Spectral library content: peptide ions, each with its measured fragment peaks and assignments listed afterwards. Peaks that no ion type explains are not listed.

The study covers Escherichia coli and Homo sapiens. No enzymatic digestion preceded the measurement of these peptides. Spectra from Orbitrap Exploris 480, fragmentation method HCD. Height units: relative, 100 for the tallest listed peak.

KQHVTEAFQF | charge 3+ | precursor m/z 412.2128
110.071; 5.0 immonium H
120.081; 100.0 b2-H2O^2
166.086; 38.4 y1
191.118; 2.6 internal AF-CO
201.087; 1.3 internal EA
219.113; 1.1 internal AF
237.136; 2.1 internal HV
276.135; 3.5 y2-H2O
277.118; 12.8 y2-NH3
288.667; 1.5 b5-H2O^2
297.670; 1.8 b5^2
302.133; 3.4 internal TEA
353.187; 3.1 b6-H2O^2
362.193; 7.8 b6^2
388.706; 3.2 b7-H2O^2
394.219; 2.8 b3
397.711; 24.4 b7^2
471.246; 5.0 b8^2
476.263; 1.2 b4-NH3
493.290; 4.0 b4
594.330; 1.8 b5
723.379; 5.1 b6
766.422; 2.5 a7
776.405; 3.9 b7-H2O
777.393; 3.0 b7-NH3
794.416; 22.2 b7
913.491; 1.4 a8
941.484; 3.6 b8
Probability correct: 0.99

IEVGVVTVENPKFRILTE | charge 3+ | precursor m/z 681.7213
120.081; 38.1 immonium F
129.103; 82.3 internal VG-CO
130.050; 4.3 y1-H2O
148.061; 5.5 y1
157.097; 9.2 internal VG
173.129; 21.2 internal VT-CO
183.114; 9.4 internal VT-H2O
201.124; 24.8 internal VT
215.140; 84.9 a2
226.156; 5.6 internal PK
229.118; 8.6 internal EV
243.135; 100.0 b2
249.107; 5.3 y2
256.166; 21.0 internal VGV
286.141; 4.9 internal EVG
342.204; 5.5 b3
385.210; 6.6 internal EVGV
399.224; 6.9 b4
559.327; 5.9 y9^2
623.847; 5.6 y10^2
624.348; 6.1 b12-H2O^2
631.387; 7.4 y5
673.385; 10.5 y11^2
723.903; 28.4 y12^2
761.421; 4.1 y6-NH3
764.433; 5.0 y13-H2O^2
773.439; 32.9 y13^2
778.443; 12.5 y6
822.966; 6.4 y14^2
851.483; 33.9 y15^2
901.017; 26.3 y16^2
965.537; 7.2 y17^2
1003.594; 29.1 y8
1100.617; 4.4 y9-NH3
1117.638; 14.7 y9
1246.682; 17.1 y10
1345.752; 7.2 y11
1446.798; 11.2 y12
Probability correct: 0.99